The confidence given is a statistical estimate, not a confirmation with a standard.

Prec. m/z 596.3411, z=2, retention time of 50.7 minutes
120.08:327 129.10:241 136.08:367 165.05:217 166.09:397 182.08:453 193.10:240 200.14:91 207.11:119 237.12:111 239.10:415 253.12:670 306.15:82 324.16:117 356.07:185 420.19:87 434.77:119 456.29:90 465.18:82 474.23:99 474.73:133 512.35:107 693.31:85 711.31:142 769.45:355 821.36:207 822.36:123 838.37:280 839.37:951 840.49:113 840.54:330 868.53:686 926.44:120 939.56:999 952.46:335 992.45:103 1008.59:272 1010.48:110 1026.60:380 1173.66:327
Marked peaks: 166.09: y1, 253.12: y2, 324.16: y3, 200.14: b2, 512.35: b5, 769.45: b7, 868.53: b8, 434.77: b8^2+, 939.56: b9, 1026.60: b10, 306.15: y3-H2O, 1008.59: b10-H2O, 120.08: immonium F
Proposed sequence: KAKIAEQVASF [high]
PTMs: none; Elemental formula: C54H90N14O16; Error: +1.4 ppm; Explained intensity: 43%; Bonds covered: 6 of 10; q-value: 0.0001; Protein: Catenin alpha-1 (CTNNA1, P35221); Location: 681-691; Residues the ladder does not order: K1-A2, K3-A5, E6-Q7

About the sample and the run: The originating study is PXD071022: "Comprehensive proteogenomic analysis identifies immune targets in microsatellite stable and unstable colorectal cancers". The sample was taken from Homo sapiens. Digestion protocol: none (no protease). The measurements were made on Orbitrap Ascend.